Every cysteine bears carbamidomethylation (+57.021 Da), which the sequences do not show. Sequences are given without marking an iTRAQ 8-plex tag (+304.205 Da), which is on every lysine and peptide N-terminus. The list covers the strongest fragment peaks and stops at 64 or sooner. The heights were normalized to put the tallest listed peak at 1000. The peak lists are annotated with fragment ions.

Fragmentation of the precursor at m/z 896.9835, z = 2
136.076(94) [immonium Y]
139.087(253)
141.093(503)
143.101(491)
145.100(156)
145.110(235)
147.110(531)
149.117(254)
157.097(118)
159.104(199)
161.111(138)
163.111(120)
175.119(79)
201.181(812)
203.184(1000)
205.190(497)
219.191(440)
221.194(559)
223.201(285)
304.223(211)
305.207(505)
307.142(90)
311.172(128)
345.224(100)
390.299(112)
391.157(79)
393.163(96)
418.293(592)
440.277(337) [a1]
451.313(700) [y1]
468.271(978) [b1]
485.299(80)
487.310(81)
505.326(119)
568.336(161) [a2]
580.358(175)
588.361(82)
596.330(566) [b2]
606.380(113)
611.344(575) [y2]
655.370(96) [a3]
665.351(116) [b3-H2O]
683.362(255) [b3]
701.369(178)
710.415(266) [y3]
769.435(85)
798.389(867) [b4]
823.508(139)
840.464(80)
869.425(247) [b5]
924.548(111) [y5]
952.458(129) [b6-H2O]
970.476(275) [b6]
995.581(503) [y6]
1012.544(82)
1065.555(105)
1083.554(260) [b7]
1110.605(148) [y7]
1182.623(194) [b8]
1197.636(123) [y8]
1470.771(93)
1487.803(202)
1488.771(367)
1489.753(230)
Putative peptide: YQSN[Deamidated]ATLVCK (99%)
Molecular formula: C64[13C]14H129N19[15N]2O24S
Calculated mass: 1791.9650 Da
Matched intensity: 39%
Backbone bonds with an ion: 9 of 9
Observed mass: 1791.952 Da

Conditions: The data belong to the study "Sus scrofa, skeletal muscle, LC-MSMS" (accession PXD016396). Biological source: Sus scrofa domesticus. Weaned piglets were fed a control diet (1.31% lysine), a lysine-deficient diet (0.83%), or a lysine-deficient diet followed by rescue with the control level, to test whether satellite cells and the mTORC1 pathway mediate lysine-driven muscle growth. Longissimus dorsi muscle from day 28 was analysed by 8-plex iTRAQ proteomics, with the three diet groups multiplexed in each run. Recorded for this sample: run type: fraction series; strain: Duroc x Landrace x Large White crossbred; material: longissimus dorsi skeletal muscle; multiplexed diets: control (1.31% lysine), lysine deficiency (0.83% lysine), lysine rescue, pooled reference; fraction: 12. Proteolysis: trypsin. The peptide ions were fragmented by HCD; the mass spectrometer was Orbitrap Fusion.